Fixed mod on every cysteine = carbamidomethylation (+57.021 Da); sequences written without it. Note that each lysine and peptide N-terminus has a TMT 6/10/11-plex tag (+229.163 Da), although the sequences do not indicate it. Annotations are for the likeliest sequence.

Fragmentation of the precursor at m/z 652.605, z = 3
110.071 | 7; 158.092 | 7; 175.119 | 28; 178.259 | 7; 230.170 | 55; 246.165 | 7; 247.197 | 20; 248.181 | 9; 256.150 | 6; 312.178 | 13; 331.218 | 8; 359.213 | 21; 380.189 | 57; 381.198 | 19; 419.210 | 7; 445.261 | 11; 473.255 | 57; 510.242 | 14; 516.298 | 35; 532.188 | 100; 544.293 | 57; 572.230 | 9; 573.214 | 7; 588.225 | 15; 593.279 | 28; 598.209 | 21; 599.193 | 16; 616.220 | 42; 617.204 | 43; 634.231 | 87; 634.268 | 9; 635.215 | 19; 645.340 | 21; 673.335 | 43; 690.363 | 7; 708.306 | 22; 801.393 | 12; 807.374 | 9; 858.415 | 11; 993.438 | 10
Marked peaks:
| m/z | ion |
|---|---|
| 473.255 | b2 |
| 544.293 | b3 |
| 230.170 | tag ion |
| 673.335 | b4 |
| 516.298 | a3 |
| 175.119 | y1 |
| 645.340 | a4 |
| 359.213 | b1 |
| 381.198 | y3-H3PO4 |
| 510.242 | y4-H3PO4 |
| 312.178 | y2 |
| 801.393 | b5 |
| 858.415 | b6 |
| 445.261 | a2 |
| 331.218 | a1 |
| 110.071 | imm(H) |
| 158.092 | y1-NH3 |
Ranking:
#1 ENAEQGEVDM(ox)ES(ph)HR (prob. 0.99)
PTMs: oxidation on M10 and phosphorylation on S12; Chemical formula: C71[13C]4H120N22[15N]O34PS; Theoretical neutral mass: 1954.7931 Da; Bond coverage: 8 of 13; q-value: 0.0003; Source protein: CD99 antigen (CD99, P14209); Position in protein: 157-170; Taxon: Homo sapiens; Stretches of unproven order: E7-S12

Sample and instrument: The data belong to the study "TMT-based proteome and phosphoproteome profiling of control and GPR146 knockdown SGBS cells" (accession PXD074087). The sample under study is from Homo sapiens. Conditions of this sample: strain: SGBS; material: preadipocyte cells; extract: TiO2-enriched phosphopeptides; multiplexed conditions: control and GPR146 knockdown, 3 replicates each. Proteins were subjected to digestion with trypsin. Acquired on Orbitrap Fusion Lumos with HCD.